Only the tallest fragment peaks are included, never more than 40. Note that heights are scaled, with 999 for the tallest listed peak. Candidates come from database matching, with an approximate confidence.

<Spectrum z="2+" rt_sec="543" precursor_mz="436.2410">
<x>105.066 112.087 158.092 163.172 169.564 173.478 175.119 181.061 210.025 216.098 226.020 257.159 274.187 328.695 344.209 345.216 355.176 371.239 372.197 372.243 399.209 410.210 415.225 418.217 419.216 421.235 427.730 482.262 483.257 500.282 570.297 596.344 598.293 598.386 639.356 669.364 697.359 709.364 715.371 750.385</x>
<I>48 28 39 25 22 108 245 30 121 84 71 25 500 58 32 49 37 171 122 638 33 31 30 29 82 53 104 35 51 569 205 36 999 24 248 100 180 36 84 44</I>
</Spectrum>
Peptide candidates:
1. SQRPEVR (prob. 90%)
Formula: C35H62N14O12 | Error: +0.3 ppm | Intensity explained: 66% | Observed mass: 870.467 Da
Fragment ions:
175.119,y1
274.187,y2
500.282,y4
328.695,y5^2
216.098,b2
372.197,b3
598.293,b5
697.359,b6
158.092,y1-NH3
257.159,y2-NH3
483.257,y4-NH3
639.356,y5-NH3
355.176,b3-NH3
570.297,a5
669.364,a6
427.730,prec-NH3^2
112.087,R-NH3 immonium

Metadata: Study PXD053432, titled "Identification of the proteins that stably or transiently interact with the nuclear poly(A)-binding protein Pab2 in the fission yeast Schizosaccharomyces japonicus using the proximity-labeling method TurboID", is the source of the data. The sample under study is from Schizosaccharomyces japonicus. Experimental condition: material: vegetative cells; genotype: parental strain (untagged); treatment: no bait (parental control); extract: streptavidin enrichment of biotinylated proteins. The protein sample was treated with trypsin for digestion. Spectra were acquired by HCD fragmentation; the instrument was Orbitrap Fusion.